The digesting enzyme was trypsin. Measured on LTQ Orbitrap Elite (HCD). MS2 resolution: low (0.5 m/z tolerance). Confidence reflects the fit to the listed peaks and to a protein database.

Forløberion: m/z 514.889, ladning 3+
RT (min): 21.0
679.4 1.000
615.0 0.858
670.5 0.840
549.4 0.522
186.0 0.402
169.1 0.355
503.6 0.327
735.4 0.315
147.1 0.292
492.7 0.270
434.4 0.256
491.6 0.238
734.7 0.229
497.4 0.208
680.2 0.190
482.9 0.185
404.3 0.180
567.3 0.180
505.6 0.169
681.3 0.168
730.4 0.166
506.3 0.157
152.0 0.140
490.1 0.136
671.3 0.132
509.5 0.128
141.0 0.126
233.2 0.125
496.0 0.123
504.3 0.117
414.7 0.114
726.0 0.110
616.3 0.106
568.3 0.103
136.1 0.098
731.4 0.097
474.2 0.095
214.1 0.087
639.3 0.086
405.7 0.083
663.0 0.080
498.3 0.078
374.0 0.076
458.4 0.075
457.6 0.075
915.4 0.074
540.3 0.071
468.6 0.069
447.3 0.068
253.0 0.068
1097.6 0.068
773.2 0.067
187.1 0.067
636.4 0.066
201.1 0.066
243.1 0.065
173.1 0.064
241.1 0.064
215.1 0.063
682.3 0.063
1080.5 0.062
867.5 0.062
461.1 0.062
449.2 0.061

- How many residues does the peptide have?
  Number of residues: 13.

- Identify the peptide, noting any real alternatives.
  GQEMDDHYYGSIK (near certain, 99%)

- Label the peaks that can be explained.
  147.1 is y1 | 404.3 is y4 | 567.3 is y5 | 730.4 is y6 | 867.5 is y7 | 434.4 is y7++ | 491.6 is y8++ | 1097.6 is y9 | 549.4 is y9++ | 615.0 is y10++ | 679.4 is y11++ | 496.0 is y12+++ | 186.0 is b2 | 243.1 is y2-NH3 | 482.9 is y8-H2O++ | 1080.5 is y9-NH3 | 540.3 is y9-H2O++ | 670.5 is y11-H2O++ | 169.1 is b2-NH3 | 136.1 is imm Y | 731.4 is y6 M+1

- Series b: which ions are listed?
  b2.